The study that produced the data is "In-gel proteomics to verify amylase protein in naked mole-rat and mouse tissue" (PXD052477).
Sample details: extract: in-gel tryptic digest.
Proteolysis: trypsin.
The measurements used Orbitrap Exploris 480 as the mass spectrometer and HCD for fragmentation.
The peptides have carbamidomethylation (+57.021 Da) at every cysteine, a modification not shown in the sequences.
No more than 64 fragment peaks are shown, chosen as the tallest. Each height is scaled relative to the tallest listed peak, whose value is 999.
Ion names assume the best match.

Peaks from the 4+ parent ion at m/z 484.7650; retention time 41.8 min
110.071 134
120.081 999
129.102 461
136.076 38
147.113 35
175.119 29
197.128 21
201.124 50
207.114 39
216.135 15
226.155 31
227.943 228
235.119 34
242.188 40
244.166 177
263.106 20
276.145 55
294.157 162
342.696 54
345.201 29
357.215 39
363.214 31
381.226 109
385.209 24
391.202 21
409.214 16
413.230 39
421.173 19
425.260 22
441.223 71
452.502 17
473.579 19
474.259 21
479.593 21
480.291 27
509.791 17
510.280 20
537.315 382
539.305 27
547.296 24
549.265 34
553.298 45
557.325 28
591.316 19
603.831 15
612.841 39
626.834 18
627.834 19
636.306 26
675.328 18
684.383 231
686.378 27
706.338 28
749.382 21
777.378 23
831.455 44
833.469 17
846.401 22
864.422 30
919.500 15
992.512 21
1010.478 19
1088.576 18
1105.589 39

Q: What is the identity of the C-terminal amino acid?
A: K (lysine).

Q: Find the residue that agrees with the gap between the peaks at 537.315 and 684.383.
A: A difference of 147.068 is observed; it matches phenylalanine (F), residue mass 147.068.

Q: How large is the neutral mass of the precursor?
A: 1935.031 Da, i.e. (m/z − 1.00728) × 4.

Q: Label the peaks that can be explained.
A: 147.113 (y1 +K); 244.166 (y2 +P); 381.226 (y3 +H); 480.291 (y4 +V); 537.315 (y5 +G); 684.383 (y6 +F); 342.696 (y6^2+); 831.455 (y7 +F); 242.188 (b2 +LK); 357.215 (b3 +D); 557.325 (b5 +LS); 474.259 (b8^2+ +KFD); 1105.589 (b10 +AS); 553.298 (b10^2+); 626.834 (b11^2+ +F); 129.102 (y1-H2O); 226.155 (y2-H2O); 363.214 (y3-H2O); 1088.576 (b10-NH3); 201.124 (internal LS); 216.135 (internal SK); 235.119 (internal HP); 294.157 (internal GVH); 391.202 (internal KFD); 421.173 (internal FDAS); 441.223 (internal FGVH); 110.071 (immonium H); 120.081 (immonium F)

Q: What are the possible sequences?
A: LKDLSKFDASFFGVHPK, 0.99

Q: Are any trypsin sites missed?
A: 2, C-terminal to K2 and K6.

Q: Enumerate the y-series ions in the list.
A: y1, y2, y3, y4, y5, y6 and y7.

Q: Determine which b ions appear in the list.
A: b2, b3, b5, b8, b10 and b11.

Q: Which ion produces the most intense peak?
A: The peak at m/z 120.081 comes from immonium F, that is, the immonium ion of phenylalanine.